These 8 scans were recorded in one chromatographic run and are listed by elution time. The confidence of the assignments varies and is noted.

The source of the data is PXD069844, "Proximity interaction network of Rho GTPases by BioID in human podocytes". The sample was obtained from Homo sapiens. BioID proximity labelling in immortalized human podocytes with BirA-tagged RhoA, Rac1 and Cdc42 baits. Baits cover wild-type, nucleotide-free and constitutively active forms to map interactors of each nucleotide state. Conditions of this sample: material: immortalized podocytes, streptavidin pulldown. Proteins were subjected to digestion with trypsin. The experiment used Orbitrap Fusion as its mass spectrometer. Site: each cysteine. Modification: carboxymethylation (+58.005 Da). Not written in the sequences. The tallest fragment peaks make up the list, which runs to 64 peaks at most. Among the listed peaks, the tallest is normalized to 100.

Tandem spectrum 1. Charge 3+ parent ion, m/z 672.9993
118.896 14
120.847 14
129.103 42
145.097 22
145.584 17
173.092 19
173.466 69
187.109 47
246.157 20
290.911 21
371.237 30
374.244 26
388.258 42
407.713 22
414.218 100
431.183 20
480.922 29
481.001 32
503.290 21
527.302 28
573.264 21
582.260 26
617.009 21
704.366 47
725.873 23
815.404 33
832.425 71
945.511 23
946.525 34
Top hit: TASQGPQTDSVIQNSENIK
Confidence: fairly confident
Competing matches: none found
Taxon: Homo sapiens; Precursor neutral mass: 2015.976 Da
Peak annotations: y7 (832.425), y6 (704.366), y1-H2O (129.103), y3 (374.244), y8 (945.511), y7-H2O++ (407.713), a2 (145.097), y4 (503.290), b2 (173.092)

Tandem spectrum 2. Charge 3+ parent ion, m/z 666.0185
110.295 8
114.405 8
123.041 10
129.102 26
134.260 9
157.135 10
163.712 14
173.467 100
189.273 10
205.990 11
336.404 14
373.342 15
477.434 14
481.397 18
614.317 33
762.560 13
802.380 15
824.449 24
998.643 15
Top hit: KGQEVCVKIEPIPGESPK
Confidence: tentative
Competing matches: none found
Precursor neutral mass: 1995.034 Da
Peak annotations: y6 (614.317), y1-H2O (129.102), y8 (824.449), b7 (802.380)

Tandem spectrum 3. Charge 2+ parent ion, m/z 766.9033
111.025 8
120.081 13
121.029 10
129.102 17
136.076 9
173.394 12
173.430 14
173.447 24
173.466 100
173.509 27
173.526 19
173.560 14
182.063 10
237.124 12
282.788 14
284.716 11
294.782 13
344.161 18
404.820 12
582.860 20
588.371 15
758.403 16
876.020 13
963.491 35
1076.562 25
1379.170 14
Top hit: LSQQLCDVTLQVK
Confidence: fairly confident
Competing matches: none found
Taxon: Homo sapiens; Precursor neutral mass: 1531.792 Da
Peak annotations: y8 (963.491), y9 (1076.562), y1-H2O (129.102), prec-NH3++ (758.403), y5 (588.371)

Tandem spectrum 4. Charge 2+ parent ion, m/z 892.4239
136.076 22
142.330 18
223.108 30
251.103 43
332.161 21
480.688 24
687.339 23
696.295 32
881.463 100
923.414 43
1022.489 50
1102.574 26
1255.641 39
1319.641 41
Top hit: YSVDPSIVNISDEM(+15.99)AK
Confidence: fairly confident
Competing matches: none found
Precursor neutral mass: 1782.833 Da
Peak annotations: y9 (1022.489), b2 (251.103), y8 (923.414), y12 (1319.641), y6 (696.295), a2 (223.108), Imm-Y (136.076), b3-H2O (332.161)

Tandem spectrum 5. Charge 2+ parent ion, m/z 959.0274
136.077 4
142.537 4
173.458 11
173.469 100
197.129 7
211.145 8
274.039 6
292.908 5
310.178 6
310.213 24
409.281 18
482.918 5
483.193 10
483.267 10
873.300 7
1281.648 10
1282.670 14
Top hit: VPIVINPNAYDNLAIYK
Confidence: fairly confident
Competing matches: none found
Taxon: Homo sapiens; Precursor neutral mass: 1916.040 Da
Peak annotations: b3 (310.213), b4 (409.281), y11 (1281.648), b2 (197.129), y2 (310.178), Imm-Y (136.077)

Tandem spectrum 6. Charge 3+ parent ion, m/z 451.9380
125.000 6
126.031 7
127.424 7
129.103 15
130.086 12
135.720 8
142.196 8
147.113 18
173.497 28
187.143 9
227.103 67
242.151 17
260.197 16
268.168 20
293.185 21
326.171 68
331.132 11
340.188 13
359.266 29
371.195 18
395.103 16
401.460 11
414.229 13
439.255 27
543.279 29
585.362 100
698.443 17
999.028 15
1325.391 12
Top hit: ATLQEILPEVLK
Confidence: confident
Competing matches: none found
Taxon: Homo sapiens; Precursor neutral mass: 1352.792 Da
Peak annotations: y5 (585.362), internal PEV (326.171), internal PE (227.103), y3 (359.266), b5 (543.279), internal LPEV (439.255), y5++ (293.185), b3-H2O (268.168), internal LQE (371.195), y1 (147.113), y6 (698.443), internal LQ (242.151), y2 (260.197), y1-H2O (129.103), internal LPE (340.188), y1-NH3 (130.086)

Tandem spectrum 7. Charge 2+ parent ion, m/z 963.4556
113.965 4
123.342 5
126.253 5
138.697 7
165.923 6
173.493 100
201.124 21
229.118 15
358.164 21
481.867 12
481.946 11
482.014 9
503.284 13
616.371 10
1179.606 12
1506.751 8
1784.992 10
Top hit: DLELEM(+15.99)GDDYILDLQK
Confidence: fairly confident
Competing matches: none found
Taxon: Homo sapiens; Precursor neutral mass: 1924.897 Da
Peak annotations: b3 (358.164), a2 (201.124), b2 (229.118), y4 (503.284), y10 (1179.606), y5 (616.371)

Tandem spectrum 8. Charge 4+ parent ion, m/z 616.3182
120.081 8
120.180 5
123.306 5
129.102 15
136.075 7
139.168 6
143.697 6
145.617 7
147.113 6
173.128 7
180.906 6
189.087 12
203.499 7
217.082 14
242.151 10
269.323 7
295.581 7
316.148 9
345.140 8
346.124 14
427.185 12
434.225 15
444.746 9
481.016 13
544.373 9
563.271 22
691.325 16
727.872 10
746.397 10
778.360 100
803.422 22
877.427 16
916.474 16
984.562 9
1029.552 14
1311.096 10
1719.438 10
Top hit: SEEIKDTILQTVDLVSQETGEK
Confidence: fairly confident
Competing matches: none found
Taxon: Homo sapiens; Precursor neutral mass: 2461.244 Da
Peak annotations: y7 (778.360), y5 (563.271), b8 (916.474), y8 (877.427), y6 (691.325), y4 (434.225), y1-H2O (129.102), b9 (1029.552), b2 (217.082), b3 (346.124), a2 (189.087), b13-H2O++ (727.872), internal LQ (242.151), y3-NH3 (316.148), internal SQE (345.140), y1 (147.113)